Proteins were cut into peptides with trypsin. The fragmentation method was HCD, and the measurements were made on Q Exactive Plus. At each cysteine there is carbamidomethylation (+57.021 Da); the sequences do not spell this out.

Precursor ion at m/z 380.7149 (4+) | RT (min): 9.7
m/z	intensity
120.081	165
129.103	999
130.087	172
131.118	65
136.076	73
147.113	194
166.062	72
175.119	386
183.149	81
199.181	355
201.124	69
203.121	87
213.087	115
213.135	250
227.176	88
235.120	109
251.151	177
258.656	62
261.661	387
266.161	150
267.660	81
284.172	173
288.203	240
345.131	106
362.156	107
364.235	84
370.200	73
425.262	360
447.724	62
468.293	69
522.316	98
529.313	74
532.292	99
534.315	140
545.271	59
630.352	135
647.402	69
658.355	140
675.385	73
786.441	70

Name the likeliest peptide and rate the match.
  GRTETLKPDPHLR (near certain, 99%)

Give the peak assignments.
175.12 y1+; 288.20 y2+; 425.26 y3+; 213.14 y3++; 522.32 y4+; 261.66 y4++; 545.27 b5+; 658.36 b6+; 786.44 b7+

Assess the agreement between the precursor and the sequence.
Theory gives m/z 380.7139; the error is then +2.5 ppm.

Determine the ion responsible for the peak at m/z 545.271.
m/z 545.271 = b5+; the first 5 residues (GRTET), charge 1+.

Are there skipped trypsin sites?
1 found, after R2.